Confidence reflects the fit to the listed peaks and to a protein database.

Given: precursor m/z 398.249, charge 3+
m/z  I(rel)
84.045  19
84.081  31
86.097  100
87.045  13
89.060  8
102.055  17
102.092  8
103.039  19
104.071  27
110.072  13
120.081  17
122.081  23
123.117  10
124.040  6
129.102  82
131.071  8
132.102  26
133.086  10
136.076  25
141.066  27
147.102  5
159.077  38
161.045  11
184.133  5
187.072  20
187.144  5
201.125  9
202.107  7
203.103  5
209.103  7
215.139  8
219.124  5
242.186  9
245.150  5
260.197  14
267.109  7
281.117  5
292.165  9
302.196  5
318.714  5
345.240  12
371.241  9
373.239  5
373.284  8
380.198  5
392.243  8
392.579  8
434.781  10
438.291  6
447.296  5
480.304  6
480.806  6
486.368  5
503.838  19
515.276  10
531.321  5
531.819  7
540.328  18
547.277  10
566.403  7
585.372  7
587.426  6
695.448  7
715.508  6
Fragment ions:
132.102: y1
260.197: y2
373.284: y3
187.144: y3++
486.368: y4
715.508: y6
503.838: y8++
187.072: b2
531.321: b9++
242.186: y2-H2O
159.077: a2
392.243: precursor-H2O+++
84.045: imm(E-H2O)
84.081: imm(K-NH3)
86.097: imm(L/I)
102.055: imm(E)
136.076: imm(Y)
392.579: precursor-H2O+++ iso1
531.819: b9++ iso1
Interpretation: GEYKKTLLKL, confident
Elemental formula: C56H97N13O15; Theoretical neutral mass: 1191.7227 Da; Intensity explained: 43%; Bond coverage: 6 of 9; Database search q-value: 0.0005; Protein: Annexin A6 (ANXA6, P08133); Protein positions: 311-320; Organism: Homo sapiens

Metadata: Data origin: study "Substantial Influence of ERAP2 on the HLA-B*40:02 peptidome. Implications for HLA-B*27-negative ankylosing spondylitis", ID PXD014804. The sample analysed here came from Homo sapiens. Note that the peptides were measured with no protease digestion. Peptides were fragmented with HCD and the spectra were recorded on Q Exactive.